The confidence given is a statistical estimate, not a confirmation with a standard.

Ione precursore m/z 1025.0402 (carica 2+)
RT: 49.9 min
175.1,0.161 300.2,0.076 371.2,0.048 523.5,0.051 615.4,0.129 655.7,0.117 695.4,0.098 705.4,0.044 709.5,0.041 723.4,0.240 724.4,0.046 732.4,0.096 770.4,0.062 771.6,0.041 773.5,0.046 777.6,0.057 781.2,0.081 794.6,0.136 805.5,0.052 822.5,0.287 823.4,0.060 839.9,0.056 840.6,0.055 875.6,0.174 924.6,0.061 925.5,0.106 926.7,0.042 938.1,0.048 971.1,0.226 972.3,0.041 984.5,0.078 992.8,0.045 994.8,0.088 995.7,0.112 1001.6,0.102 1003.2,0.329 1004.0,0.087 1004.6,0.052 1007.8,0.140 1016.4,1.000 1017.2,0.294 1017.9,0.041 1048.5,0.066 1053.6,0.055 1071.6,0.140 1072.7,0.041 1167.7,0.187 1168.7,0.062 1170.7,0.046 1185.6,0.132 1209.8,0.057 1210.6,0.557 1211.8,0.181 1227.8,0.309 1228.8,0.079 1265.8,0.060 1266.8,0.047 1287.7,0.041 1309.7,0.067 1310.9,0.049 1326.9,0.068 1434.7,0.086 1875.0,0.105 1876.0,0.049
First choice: LWATNHVPEMVRPTLER (high, 99%)
Formula: C91H145N27O25S; Matched intensity: 58%; Bonds covered: 8 of 16; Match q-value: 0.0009; Source protein: Aldo-keto reductase family 1 member D1 (AKR1D1, P51857); Position in protein: 88-104; Order taken from the database: L1-W2, T4-N5, P8-E9, M10-R12, P13-E16
Identified fragments: 175.1 y1 | 615.4 y5 | 1001.6 y8 | 1227.8 y10 | 732.4 y12^2 | 875.6 y15^2 | 300.2 b2 | 371.2 b3 | 723.4 b6 | 822.5 b7 | 1048.5 b9 | 1434.7 b12 | 1875.0 b16 | 938.1 b16^2 | 1209.8 y10-18 | 1210.6 y10-17 | 1309.7 y11-17 | 705.4 b6-18 | 805.5 b7-17 | 695.4 a6 | 794.6 a7 | 1016.4 precursor-18^2 | 724.4 b6 isotope | 823.4 b7 isotope | 1211.8 y10-17 isotope | 1228.8 y10 isotope | 1310.9 y11-17 isotope | 1876.0 b16 isotope

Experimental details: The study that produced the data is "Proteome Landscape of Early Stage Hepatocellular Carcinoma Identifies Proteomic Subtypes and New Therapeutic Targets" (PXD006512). Taxon: Homo sapiens. Protein digestion was performed with trypsin. Fragmentation was carried out by HCD, with Orbitrap Fusion as the instrument. Fragment m/z values are accurate only to about 0.5.